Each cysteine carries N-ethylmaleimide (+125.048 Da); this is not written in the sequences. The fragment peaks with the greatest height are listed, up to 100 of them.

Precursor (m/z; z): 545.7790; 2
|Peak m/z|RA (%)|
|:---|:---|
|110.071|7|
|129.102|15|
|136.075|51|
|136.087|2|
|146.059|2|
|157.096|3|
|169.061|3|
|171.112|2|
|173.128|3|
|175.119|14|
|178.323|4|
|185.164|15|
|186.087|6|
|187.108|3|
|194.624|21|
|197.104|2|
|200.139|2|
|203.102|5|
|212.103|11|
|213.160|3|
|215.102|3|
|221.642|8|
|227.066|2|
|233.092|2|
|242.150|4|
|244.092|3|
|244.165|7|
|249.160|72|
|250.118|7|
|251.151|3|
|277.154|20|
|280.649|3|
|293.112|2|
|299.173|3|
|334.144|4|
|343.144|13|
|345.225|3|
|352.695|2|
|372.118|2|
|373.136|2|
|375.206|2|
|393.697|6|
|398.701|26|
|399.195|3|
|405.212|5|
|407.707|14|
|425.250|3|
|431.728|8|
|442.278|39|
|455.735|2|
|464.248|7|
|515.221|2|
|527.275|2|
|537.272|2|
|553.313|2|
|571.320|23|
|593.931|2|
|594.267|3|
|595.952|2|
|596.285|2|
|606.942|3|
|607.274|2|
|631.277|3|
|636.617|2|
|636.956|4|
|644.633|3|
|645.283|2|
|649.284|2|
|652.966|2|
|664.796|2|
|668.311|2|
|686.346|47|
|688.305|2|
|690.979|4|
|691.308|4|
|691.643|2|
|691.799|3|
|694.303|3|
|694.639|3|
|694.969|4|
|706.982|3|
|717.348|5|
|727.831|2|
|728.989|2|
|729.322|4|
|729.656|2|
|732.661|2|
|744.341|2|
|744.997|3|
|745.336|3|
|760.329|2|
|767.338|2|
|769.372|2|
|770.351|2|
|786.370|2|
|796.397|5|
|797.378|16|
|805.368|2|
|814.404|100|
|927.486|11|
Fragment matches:
| m/z | ion |
|---|---|
| 814.404 | y7 |
| 249.160 | a2 |
| 136.075 | Y immonium |
| 686.346 | y6 |
| 442.278 | y4 |
| 398.701 | y7-18^2+ |
| 571.320 | y5 |
| 277.154 | b2 |
| 797.378 | y7-17 |
| 175.119 | y1 |
| 407.707 | y7^2+ |
| 927.486 | y8 |
| 221.642 | y4^2+ |
| 464.248 | y8^2+ |
| 796.397 | y7-18 |
| 405.212 | b3 |
| 242.150 | internal LQ |
| 244.092 | internal QD |
| 631.277 | b5-18 |
| 399.195 | y7-17^2+ |
| 345.225 | y3 |
| 425.250 | y4-17 |
| 455.735 | y8-17^2+ |
| 373.136 | internal QDE |
| 649.284 | b5 |
| 171.112 | internal GL |
| 553.313 | y5-18 |
Hits:
1. YLQDEPGLR (prob. 99%)
Modifications: none
Elemental formula: C48H75N13O16
Monoisotopic mass: 1089.5455 Da
Cleavages seen: 7 of 8
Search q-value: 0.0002
Protein match: ABC1 family-domain containing protein (FGENESH: predicted gene_12.266, A0A0K3CP43)
Residues: 283-291
Stretches of unproven order: G7-L8

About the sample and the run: Species listed for the study: Yarrowia lipolytica and Rhodotorula toruloides. Sample conditions: strain: IFO0880; material: cells; method: label-free data-dependent acquisition, Orbitrap Fusion Lumos. Digestion protease: trypsin. Tandem mass spectra were obtained by HCD.